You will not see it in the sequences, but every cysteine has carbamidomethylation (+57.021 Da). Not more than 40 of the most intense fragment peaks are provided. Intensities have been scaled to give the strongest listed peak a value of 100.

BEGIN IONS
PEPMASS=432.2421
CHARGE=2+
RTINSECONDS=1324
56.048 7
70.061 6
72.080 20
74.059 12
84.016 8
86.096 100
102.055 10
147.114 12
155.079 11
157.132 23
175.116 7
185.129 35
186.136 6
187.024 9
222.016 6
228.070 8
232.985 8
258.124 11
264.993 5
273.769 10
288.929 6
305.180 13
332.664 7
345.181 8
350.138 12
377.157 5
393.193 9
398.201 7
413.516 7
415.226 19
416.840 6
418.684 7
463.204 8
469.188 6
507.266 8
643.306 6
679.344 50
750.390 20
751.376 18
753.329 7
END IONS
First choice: IAATAMTGK, highly likely
Calculated mass: 862.4582 Da; Intensity explained: 50%; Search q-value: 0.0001; Observed mass: 862.470 Da
Labelled peaks: immonium T (74.059), immonium L/I (86.096), y(1) (147.114), a(2) (157.132), b(2) (185.129), y(3) (305.180), y(5) (507.266), y(7) (679.344), y(8) (750.390)

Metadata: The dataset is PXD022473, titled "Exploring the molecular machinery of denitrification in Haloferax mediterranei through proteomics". In terms of species, the sample is from Haloferax mediterranei ATCC 33500. Conditions of this sample: strain: R-4 (ATCC 33500); material: membrane fraction (detergent micelles); genotype: wild type; treatment: anaerobic with 50 mM nitrate (denitrifying); time: 6 days anaerobic incubation; medium: 20% salt water with 0.5% yeast extract; extract: Triton X-100 solubilised membrane proteins; method: reversed-phase peptide LC, positive ESI QTOF, Auto MS/MS. Protease for the digest: trypsin. The experiment used CID for fragmentation.